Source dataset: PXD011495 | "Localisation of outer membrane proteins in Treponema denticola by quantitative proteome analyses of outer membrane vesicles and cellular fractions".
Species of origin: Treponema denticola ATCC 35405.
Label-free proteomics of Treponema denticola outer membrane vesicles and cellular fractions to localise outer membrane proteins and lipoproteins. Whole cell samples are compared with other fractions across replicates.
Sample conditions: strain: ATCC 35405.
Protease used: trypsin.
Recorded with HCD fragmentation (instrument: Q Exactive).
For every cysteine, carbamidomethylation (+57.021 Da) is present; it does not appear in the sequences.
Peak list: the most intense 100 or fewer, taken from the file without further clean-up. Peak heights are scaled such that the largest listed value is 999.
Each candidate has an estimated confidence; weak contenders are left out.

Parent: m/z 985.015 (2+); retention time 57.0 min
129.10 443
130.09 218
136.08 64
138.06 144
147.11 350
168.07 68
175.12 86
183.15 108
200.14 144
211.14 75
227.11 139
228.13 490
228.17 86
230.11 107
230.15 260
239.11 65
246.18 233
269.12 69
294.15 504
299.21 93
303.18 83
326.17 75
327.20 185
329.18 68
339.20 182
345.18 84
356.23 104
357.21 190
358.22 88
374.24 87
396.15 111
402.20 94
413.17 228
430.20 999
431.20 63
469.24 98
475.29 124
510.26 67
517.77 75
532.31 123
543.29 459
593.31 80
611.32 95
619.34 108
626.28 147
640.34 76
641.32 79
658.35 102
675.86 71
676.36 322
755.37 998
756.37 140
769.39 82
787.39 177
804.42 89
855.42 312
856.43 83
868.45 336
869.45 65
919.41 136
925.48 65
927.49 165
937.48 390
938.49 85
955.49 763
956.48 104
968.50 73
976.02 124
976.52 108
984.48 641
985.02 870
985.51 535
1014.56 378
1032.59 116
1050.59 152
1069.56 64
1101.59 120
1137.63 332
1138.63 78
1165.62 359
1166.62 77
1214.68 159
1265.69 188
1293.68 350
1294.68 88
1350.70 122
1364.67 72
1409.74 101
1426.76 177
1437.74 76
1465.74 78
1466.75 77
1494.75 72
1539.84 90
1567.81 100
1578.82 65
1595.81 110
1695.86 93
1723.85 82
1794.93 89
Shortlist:
1. SRADLPDLSPIQGSGTQVK (probable, 90%)
PTMs: none
Theoretical neutral mass: 1968.0276 Da
Matched intensity: 72%
Backbone bonds with an ion: 14 of 18
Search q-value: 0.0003
From protein: Conserved domain protein (TDE_0571, Q73Q72)
Location: 119-137
Taxon: Treponema denticola
Measured neutral mass: 1968.015 Da
Fragment annotation: {"129.10": "y1-18", "130.09": "y1-17", "147.11": "y1", "183.15": "int. LP-28", "200.14": "int. QV-28", "211.14": "int. LP", "227.11": "b2-17", "228.13": "int. QV", "230.11": "int. TQ", "246.18": "y2", "326.17": "int. DLP", "329.18": "int. TQV", "339.20": "int. PIQ", "356.23": "y3-18", "357.21": "y3-17", "358.22": "y3-17 M+1", "374.24": "y3", "413.17": "b4-17", "430.20": "b4", "469.24": "b9-18^2", "475.29": "y4", "517.77": "b10-18^2", "532.31": "y5", "543.29": "b5", "619.34": "y6", "640.34": "b6", "658.35": "y7-18", "675.86": "b13^2", "676.36": "y7", "755.37": "b7", "756.37": "b7 M+1", "787.39": "y8-17", "804.42": "y8", "868.45": "b8", "869.45": "b8 M+1", "927.49": "a9", "937.48": "b9-18", "938.49": "b9-18 M+1", "955.49": "b9", "956.48": "b9 M+1", "976.02": "precursor-18^2", "976.52": "precursor-18^2 M+1", "985.02": "precursor^2", "1014.56": "y10", "1101.59": "y11", "1137.63": "a11", "1138.63": "a11 M+1", "1165.62": "b11", "1166.62": "b11 M+1", "1214.68": "y12", "1265.69": "a12", "1293.68": "b12", "1294.68": "b12 M+1", "1350.70": "b13", "1409.74": "y14-17", "1426.76": "y14", "1437.74": "b14", "1494.75": "b15", "1539.84": "y15", "1567.81": "a16", "1595.81": "b16", "1723.85": "b17"}